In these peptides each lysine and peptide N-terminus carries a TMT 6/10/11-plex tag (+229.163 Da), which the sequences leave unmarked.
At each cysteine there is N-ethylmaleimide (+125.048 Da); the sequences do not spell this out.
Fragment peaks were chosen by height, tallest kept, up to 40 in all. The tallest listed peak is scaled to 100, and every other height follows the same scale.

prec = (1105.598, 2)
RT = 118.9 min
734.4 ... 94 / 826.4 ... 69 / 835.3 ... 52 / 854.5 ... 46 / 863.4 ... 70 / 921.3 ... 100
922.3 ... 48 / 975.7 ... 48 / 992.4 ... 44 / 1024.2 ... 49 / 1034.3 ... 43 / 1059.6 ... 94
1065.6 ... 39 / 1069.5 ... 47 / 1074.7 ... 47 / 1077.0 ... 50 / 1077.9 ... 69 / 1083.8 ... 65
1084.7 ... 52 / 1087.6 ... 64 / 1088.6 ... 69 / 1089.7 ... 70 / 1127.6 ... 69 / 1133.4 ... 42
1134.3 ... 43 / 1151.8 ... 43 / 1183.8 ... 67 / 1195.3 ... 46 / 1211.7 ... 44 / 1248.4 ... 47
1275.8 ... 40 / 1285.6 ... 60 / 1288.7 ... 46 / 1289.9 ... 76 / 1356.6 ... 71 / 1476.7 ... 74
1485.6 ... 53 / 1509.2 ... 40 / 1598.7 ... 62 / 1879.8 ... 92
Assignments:
y10+	1127.6
y12+ +SA	1285.6
y13+ +A	1356.6
y14+ +E	1485.6
y15+ +L	1598.7
y18+ +PAI	1879.8
b6+	854.5
b11+	1211.7
Peptide matches:
#1 TPAILEASAGAIQNLCAGR	fairly high, 90%
Molecular formula: C92[13C]4H161N26[15N]O30S | Intensity explained: 21% | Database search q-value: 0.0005 | Observed mass: 2209.181 Da | Order taken from the database: P2-I4, S8-A9, G10-A11, I12-R19

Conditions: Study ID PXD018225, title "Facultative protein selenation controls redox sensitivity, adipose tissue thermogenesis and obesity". The origin of the sample is Mus musculus. The study developed a mass spectrometric method to detect selenium incorporated into proteins in place of sulfur, focusing on thermogenic adipose tissue in mice. It examined facultative selenocysteine incorporation at cysteine sites such as UCP1 C253 and the effect of dietary selenium supplementation. Enzyme: trypsin. Instrument and fragmentation method: LTQ Orbitrap Velos, CID. Expect fragment mass errors of up to 0.5 m/z.